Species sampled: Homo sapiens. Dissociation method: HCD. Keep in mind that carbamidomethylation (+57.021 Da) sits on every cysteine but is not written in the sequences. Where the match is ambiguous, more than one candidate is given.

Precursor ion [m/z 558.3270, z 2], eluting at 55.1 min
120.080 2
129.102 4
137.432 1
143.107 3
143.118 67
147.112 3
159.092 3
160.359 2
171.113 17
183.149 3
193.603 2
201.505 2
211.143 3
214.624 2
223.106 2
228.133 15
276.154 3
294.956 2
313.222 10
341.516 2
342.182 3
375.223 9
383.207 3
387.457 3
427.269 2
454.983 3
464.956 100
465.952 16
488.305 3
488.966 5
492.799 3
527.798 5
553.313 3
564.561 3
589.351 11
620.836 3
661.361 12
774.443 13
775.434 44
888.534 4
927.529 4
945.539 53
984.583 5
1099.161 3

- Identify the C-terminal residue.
  Lysine [K].

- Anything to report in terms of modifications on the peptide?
  No modification to report.

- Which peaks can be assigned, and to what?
  m/z 147.112: y_1 +K
m/z 276.154: y_2 +E
m/z 375.223: y_3 +V
m/z 488.305: y_4 +L
m/z 589.351: y_5 +T
m/z 775.434: y_6 +W
m/z 945.539: y_8 +GI
m/z 171.113: b_2 +AV
m/z 228.133: b_3 +G
m/z 129.102: y_1-H2O
m/z 927.529: y_8-H2O
m/z 143.118: a_2
m/z 159.092: Imm-W

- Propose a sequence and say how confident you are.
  {"AVGIWTLVEK": 0.99}

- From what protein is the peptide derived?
  Tetraspanin-11 (TSPAN11, A1L157), residues 36 to 45.

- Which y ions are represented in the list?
  y1, y2, y3, y4, y5, y6 and y8.

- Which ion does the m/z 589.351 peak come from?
  m/z 589.351 is identified as y_5, representing the last 5 residues (TLVEK), charge 1+.

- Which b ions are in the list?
  b2 and b3.